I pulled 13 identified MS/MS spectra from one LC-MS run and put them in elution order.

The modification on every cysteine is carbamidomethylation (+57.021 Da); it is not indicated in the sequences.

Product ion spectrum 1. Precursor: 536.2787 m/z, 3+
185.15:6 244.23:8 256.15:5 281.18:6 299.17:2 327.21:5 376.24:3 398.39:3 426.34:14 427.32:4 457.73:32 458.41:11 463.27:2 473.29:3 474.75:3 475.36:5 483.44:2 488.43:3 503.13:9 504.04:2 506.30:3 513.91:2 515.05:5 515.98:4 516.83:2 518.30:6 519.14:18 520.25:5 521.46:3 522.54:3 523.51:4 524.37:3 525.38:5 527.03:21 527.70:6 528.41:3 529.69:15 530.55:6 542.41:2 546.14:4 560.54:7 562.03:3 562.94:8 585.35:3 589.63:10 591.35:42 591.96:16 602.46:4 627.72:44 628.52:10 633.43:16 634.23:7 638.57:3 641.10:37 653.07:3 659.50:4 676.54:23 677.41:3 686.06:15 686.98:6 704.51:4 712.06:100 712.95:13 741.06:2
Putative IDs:
1. ALAAVGYDVEKNNSR: 0.90
Monoisotopic mass: 1605.8111 Da | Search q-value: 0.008 | From protein: H1.3 linker histone, cluster member (H1-2, F6S2F8)
Assignments:
712.06	y13^2+
591.35	y10^2+
641.10	y11^2+
676.54	y12^2+
426.34	b5
244.23	y2-18
562.94	y9^2+
185.15	b2
327.21	b4
256.15	b3
427.32	b5 isotope
376.24	y3
483.44	b6

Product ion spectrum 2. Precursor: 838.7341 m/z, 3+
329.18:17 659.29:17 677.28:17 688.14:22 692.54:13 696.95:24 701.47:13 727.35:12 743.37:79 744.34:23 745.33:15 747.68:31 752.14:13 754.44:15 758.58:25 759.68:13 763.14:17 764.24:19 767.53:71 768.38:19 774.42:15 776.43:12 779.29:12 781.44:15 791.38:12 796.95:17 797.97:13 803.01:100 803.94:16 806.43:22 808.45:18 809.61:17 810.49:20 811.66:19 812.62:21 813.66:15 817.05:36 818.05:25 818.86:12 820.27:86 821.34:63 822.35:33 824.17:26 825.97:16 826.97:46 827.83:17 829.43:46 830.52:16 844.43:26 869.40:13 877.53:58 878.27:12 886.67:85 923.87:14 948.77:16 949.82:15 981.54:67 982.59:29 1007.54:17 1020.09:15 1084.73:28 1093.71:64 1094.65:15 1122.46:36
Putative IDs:
1. HGQTQTQSLPNSLDYTPTSEPGR: 0.90
Monoisotopic mass: 2513.1783 Da | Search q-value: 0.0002 | From protein: Regulator of microtubule dynamics protein 3 (RMDN3, A0A9L0TFH5)
Assignments:
886.67	b16^2+
743.37	y7
767.53	y14^2+
981.54	b9
1093.71	b20^2+
877.53	b16-18^2+
826.97	b15-18^2+
1122.46	y10
982.59	b9 isotope
844.43	y8
824.17	y15^2+
696.95	b13^2+
744.34	y7 isotope
764.24	b7-17
329.18	y3
1007.54	y9
754.44	b14^2+
781.44	b7

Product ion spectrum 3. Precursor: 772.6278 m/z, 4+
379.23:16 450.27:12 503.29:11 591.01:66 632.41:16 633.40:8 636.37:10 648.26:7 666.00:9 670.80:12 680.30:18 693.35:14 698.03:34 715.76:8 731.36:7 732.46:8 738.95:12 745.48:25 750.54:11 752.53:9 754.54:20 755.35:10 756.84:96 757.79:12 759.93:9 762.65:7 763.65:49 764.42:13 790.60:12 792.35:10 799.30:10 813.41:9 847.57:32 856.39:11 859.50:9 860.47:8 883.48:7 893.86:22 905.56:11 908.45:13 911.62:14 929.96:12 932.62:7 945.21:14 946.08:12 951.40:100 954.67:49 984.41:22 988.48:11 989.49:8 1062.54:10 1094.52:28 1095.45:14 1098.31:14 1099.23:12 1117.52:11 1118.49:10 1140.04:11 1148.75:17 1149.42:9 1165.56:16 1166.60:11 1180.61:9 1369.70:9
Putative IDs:
1. HVGDLGNVTADENGKADVDM(ox)KDSVISLSGK: 0.99
Monoisotopic mass: 3086.4826 Da | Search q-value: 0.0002 | From protein: Superoxide dismutase [Cu-Zn] (SOD1, P00443)
Assignments:
951.40	y28^3+
591.01	y11^2+
954.67	b19^2+
698.03	y13^2+
847.57	b17^2+
745.48	b15-18^2+
984.41	y29^3+
754.54	b15^2+
1148.75	y22^2+
1098.31	y21^2+
693.35	b7
790.60	y8
905.56	y9
856.39	y25^3+
1062.54	y20^2+ or b11-17
792.35	b8
799.30	y23^3+
1149.42	b22^2+
1180.61	y11
732.46	y21^3+
648.26	y12^2+
883.48	y17^2+

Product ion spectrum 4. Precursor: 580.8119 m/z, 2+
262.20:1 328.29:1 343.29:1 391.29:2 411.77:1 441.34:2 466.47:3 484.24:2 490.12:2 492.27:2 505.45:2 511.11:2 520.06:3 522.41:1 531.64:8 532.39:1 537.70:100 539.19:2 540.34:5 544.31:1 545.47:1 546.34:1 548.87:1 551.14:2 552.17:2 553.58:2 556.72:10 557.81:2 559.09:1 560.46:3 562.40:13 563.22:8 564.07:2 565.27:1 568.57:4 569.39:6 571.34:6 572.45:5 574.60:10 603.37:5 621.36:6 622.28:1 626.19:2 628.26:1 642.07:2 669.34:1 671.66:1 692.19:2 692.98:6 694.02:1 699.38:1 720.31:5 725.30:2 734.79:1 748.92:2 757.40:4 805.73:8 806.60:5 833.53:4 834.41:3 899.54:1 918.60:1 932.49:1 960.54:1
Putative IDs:
1. LDVLVETESR: 0.90
Monoisotopic mass: 1159.6085 Da | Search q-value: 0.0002 | From protein: Lysosomal alpha-glucosidase (GAA, F6W5W1)
Assignments:
621.36	y5
540.34	b5
603.37	y5-18
720.31	y6
833.53	y7
622.28	y5 isotope

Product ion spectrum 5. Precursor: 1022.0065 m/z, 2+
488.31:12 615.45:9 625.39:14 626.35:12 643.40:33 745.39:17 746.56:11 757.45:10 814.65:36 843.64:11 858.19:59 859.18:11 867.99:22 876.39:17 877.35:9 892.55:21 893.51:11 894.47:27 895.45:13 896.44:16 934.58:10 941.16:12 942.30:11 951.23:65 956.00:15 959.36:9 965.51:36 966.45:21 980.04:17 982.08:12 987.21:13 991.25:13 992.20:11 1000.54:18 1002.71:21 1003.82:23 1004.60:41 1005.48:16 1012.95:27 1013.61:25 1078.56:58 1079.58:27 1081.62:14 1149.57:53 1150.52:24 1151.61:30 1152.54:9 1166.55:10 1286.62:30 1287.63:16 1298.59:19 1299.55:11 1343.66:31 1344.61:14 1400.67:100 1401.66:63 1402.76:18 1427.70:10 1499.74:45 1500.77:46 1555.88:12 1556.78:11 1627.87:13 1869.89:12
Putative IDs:
1. AAWSKVGGHAGEFGAEALER: 0.99
Monoisotopic mass: 2041.9970 Da | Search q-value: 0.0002
Assignments:
1400.67	y14
951.23	y18^2+
1401.66	y14 isotope
858.19	y17^2+
1078.56	y10
1149.57	y11
1500.77	y15 isotope
1499.74	y15
814.65	y16^2+
965.51	b10
643.40	b6
1343.66	y13
1286.62	y12
1151.61	b12
894.47	b9
1012.95	precursor-18^2+
1079.58	y10 isotope
1150.52	y11 isotope
892.55	y8
966.45	b10 isotope
1298.59	b13
745.39	y7
876.39	b9-18
1287.63	y12 isotope
625.39	b6-18
1344.61	y13 isotope
1627.87	y16
895.45	b9 isotope
1555.88	b16
488.31	y4
1299.55	b13 isotope
893.51	y8 isotope
746.56	y7 isotope
1556.78	b16 isotope
757.45	b8
877.35	b9-18 isotope
1152.54	b12 isotope
615.45	a6

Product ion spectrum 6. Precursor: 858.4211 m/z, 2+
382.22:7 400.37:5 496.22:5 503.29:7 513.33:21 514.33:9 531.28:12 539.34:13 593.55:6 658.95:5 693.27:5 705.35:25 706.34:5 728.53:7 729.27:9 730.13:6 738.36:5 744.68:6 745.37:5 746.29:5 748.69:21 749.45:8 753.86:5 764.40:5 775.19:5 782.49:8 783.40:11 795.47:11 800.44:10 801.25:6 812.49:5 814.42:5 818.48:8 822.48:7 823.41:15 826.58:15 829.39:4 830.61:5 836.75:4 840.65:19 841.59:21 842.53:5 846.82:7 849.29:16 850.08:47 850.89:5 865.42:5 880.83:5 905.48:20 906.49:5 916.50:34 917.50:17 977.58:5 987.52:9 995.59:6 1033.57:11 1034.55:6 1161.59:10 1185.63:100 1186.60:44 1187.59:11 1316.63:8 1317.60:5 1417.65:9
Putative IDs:
1. NLATMPTAPSGLQSGDR: 0.90
Monoisotopic mass: 1714.8308 Da | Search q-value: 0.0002
Assignments:
1185.63	y12
1186.60	y12 isotope
916.50	y9
513.33	b5-18
917.50	y9 isotope
849.29	precursor-18^2+
531.28	b5
783.40	b8-17
800.44	b8
729.27	b7
987.52	y10
1417.65	y14
782.49	b8-18
1316.63	y13
503.29	a5
382.22	b4-18
801.25	b8 isotope
658.95	y13^2+
1317.60	y13 isotope
400.37	b4

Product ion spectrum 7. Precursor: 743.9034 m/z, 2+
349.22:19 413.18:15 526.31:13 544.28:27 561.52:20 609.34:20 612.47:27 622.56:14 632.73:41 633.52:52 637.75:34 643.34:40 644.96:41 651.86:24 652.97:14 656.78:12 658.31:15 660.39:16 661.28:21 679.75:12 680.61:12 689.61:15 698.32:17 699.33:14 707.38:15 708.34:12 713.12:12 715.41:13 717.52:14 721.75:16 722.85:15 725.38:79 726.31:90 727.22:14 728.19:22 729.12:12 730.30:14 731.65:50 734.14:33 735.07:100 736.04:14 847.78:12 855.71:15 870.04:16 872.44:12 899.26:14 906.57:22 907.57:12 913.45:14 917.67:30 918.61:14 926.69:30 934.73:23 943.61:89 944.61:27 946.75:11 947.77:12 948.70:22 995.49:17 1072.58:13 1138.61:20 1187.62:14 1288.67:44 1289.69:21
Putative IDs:
1. VVTDEPSVVLVSDK: 0.99
Monoisotopic mass: 1485.7926 Da | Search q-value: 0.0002 | From protein: Ankyrin-1 (ANK1, A0A3Q2H0W2)
Assignments:
735.07	precursor-18^2+
943.61	y9
1288.67	y12
644.96	y12^2+
643.34	y6-17
544.28	b5
944.61	y9 isotope
1289.69	y12 isotope
1138.61	b11
349.22	y3
660.39	y6
1187.62	y11
1072.58	y10
526.31	b5-18

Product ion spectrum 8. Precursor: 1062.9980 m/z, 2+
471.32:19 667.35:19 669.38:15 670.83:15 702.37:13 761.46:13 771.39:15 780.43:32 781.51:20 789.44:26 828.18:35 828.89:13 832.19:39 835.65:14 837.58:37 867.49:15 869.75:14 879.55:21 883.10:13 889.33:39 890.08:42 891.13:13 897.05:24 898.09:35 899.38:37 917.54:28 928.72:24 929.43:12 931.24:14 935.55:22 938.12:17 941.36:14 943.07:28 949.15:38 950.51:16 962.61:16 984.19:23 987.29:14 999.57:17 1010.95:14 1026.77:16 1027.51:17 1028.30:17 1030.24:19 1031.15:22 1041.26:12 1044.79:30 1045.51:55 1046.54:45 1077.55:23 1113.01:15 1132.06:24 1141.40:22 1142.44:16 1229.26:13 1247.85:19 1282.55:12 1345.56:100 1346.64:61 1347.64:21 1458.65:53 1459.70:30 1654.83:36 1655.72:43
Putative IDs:
1. VEGGQPVIGFDM(ox)GGTSTDVSR: 0.90
Monoisotopic mass: 2123.9793 Da | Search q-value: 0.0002 | From protein: 5-oxoprolinase, ATP-hydrolysing (OPLAH, A0A9L0RMX3)
Assignments:
1345.56	y13
1346.64	y13 isotope
1458.65	y14
1655.72	y16 isotope
949.15	y19^2+
837.58	b9
1654.83	y16
828.18	y16^2+
780.43	b8
1459.70	y14 isotope
1141.40	y11
879.55	y9
781.51	b8 isotope
471.32	b5
667.35	b7
1142.44	y11 isotope

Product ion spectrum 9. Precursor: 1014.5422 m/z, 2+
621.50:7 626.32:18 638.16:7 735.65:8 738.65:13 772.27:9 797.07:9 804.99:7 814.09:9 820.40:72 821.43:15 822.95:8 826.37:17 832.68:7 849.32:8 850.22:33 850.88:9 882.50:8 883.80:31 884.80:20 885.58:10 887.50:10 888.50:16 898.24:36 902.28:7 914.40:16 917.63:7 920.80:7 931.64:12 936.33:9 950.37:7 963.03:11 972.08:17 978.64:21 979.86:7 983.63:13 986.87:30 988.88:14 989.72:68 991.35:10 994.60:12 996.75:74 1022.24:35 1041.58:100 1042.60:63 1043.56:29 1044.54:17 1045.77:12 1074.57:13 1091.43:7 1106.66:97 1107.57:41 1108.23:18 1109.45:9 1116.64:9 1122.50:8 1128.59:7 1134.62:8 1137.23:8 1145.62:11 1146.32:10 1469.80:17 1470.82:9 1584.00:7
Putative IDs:
1. TVLMNPNIASVQTNEVGIK: 0.90
Monoisotopic mass: 2027.0721 Da | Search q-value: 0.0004 | From protein: Carbamoyl-phosphate synthase [ammonia], mitochondrial (CPS1, A0A5F5PLR6)
Assignments:
1041.58	b10
1042.60	b10 isotope
1469.80	y14
888.50	y8
1074.57	y10
1145.62	y11
1470.82	y14 isotope
1122.50	b11-18
735.65	y14^2+
1128.59	y11-17
638.16	b6-18
1584.00	y15

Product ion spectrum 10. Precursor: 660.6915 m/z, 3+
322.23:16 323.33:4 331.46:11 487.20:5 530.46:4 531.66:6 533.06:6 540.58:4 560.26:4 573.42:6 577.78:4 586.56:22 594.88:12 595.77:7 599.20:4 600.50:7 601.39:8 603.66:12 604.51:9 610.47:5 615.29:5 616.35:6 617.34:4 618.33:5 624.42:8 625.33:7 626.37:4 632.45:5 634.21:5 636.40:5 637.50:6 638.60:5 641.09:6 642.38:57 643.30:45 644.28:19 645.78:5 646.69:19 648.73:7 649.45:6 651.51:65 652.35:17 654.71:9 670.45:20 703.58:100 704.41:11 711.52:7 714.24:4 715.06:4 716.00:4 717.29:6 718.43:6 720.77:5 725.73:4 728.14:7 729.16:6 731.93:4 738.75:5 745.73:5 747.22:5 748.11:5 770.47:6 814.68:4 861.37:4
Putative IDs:
1. GPSTYKIPAFGSIPIEFR: 0.90
Monoisotopic mass: 1979.0516 Da | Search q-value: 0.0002
Assignments:
651.51	b13-18^2+
322.23	y2
594.88	b12-18^2+
331.46	y5^2+
654.71	precursor-18^3+

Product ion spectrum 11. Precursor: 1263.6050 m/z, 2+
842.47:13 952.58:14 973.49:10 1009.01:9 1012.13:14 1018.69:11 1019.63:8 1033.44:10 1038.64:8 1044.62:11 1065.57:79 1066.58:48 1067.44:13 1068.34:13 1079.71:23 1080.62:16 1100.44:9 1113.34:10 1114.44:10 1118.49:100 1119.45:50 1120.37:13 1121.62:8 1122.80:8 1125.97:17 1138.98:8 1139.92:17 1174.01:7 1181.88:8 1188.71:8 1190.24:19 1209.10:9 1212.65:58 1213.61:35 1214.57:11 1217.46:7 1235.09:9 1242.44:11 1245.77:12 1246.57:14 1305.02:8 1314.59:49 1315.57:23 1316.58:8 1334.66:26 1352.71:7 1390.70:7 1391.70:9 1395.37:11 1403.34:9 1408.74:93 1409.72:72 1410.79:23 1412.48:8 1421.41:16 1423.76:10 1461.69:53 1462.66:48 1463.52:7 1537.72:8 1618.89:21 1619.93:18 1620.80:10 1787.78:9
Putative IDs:
1. SLGLTDDHIIFPVPIDQCIDEE: 0.90
Monoisotopic mass: 2525.1996 Da | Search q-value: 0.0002 | From protein: Lipocalin 2 (LCN2, A0A9L0SLH9)
Assignments:
1118.49	y9
1408.74	b13
1065.57	b10
1409.72	b13 isotope
1212.65	b11
1461.69	y12
1119.45	y9 isotope
1314.59	y11
1462.66	y12 isotope
1066.58	b10 isotope
1213.61	b11 isotope
1315.57	y11 isotope
1618.89	b15
1190.24	b21^2+
1619.93	b15 isotope
952.58	b9
1100.44	y9-18
1390.70	b13-18
1217.46	y10

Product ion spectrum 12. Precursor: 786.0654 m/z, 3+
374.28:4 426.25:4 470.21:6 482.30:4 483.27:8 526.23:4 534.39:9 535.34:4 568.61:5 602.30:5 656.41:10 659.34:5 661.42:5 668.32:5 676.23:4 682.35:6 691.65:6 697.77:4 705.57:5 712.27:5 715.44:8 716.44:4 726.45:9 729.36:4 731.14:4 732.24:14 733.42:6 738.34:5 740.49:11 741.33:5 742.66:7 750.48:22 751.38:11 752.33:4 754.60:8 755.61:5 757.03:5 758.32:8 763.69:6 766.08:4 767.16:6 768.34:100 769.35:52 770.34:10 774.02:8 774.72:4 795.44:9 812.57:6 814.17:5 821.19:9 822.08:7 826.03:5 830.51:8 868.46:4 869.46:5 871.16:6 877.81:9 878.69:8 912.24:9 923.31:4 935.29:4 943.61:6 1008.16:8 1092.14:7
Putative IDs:
1. DIIFLLDGSSNVGETNFPYVR: 0.90
Monoisotopic mass: 2355.1747 Da | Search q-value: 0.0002 | From protein: Collagen alpha-3(VI) chain (COL6A3, A0A5F5PTP6)
Assignments:
877.81	y16^2+
821.19	y15^2+
534.39	y4
912.24	b17^2+
795.44	y6
726.45	y13-18^2+
715.44	b6
1008.16	y18^2+
830.51	b7
602.30	b5
716.44	b6 isotope
535.34	y4 isotope

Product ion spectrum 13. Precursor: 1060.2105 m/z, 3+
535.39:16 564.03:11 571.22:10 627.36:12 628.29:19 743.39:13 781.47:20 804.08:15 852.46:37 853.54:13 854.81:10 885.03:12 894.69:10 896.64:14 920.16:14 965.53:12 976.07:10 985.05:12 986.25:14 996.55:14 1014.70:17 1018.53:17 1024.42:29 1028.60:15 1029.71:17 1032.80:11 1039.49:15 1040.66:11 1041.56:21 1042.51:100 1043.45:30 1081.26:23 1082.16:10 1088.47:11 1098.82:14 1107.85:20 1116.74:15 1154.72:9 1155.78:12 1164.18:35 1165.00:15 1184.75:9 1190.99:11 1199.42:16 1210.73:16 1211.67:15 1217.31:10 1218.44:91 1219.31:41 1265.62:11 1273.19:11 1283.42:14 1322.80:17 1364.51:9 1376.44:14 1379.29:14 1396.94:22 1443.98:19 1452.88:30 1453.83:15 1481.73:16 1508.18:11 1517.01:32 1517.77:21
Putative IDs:
1. ILGQDNPSHNVFYSPVSISSALAM(ox)VFLGAK: 0.90
Monoisotopic mass: 3177.6169 Da | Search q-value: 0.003 | From protein: Serpin B8 (SERPINB9, A0A9L0RGU0)
Assignments:
852.46	y8
1164.18	b22^2+
1517.01	b29^2+
1452.88	b27^2+
781.47	y7
1107.85	b21^2+
1443.98	b27-18^2+
1322.80	b12 or b25^2+
535.39	y5
1210.73	y12
804.08	y16^2+
1028.60	b19^2+
853.54	y8 isotope
743.39	b13^2+
965.53	y9
985.05	b18^2+ or y28^3+
885.03	b16^2+ or y25^3+
1273.19	b24^2+
976.07	b18-18^2+

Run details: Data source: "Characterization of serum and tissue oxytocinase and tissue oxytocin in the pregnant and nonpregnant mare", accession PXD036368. The sample derives from Equus caballus. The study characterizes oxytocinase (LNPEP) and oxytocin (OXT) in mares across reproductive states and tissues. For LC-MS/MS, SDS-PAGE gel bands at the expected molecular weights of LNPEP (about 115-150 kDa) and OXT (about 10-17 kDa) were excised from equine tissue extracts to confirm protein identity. The enzyme used for digestion was trypsin. MS instrument: Orbitrap Fusion. MS2 resolution: low (0.5 m/z tolerance).